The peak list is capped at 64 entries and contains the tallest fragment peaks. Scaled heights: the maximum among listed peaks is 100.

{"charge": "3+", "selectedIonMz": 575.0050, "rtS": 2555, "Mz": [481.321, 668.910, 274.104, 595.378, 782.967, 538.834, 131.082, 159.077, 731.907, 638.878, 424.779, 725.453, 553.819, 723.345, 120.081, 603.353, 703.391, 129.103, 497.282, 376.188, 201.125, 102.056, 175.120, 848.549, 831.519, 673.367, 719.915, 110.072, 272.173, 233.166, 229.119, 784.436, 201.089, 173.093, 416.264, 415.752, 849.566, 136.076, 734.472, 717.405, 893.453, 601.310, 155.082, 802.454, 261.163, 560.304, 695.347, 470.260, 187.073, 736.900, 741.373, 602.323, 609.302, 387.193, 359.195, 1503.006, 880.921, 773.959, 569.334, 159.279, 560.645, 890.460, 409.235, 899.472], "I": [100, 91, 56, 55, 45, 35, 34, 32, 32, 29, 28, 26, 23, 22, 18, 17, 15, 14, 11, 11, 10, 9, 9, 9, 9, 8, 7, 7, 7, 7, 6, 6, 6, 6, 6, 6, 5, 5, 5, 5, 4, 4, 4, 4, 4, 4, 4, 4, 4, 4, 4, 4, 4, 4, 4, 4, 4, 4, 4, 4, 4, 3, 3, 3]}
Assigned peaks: y1+ +R (175.120) | y2+ +P (272.173) | y7+ (848.549) | y7++ (424.779) | y8++ +L (481.321) | y9++ +D (538.834) | y10++ +I (595.378) | y11++ +F (668.910) | y12++ +L (725.453) | y13++ +D (782.967) | b2+ +SA (159.077) | b3+ +D (274.104) | b4+ +L (387.193) | y6-NH3+ (734.472) | y7-NH3+ (831.519) | y7-NH3++ (416.264) | y13-H2O++ (773.959) | a2+ (131.082) | a4+ (359.195) | precursor-NH3+++ (569.334) | internal-AD (187.073) | internal-DL-CO (201.125) | internal-DL (229.119) | internal-LF-CO (233.166) | internal-LF (261.163) | internal-DLF (376.188) | imm. F (120.081)
Assignment: SADLFIDLPPLRLPR 0.99
Elemental formula: C80H131N21O21; Calculated monoisotopic mass: 1721.9828 Da; Precursor mass error: +6.0 ppm; Matched intensity: 67%; Bond coverage: 9 of 14; Precursor neutral mass: 1721.993 Da
Further peaks fit a co-eluting peptide: IADHATNIGEAVIYLVTGERR [z=4] - b6+ (609.302) | y6+ (717.405) | b7+ (723.345) | b9+ (893.453)

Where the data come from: Taxon: Desulfofundulus sp. TPOSR. The enzyme used for digestion was trypsin. Note that the data were acquired on Orbitrap Exploris 480 with HCD fragmentation.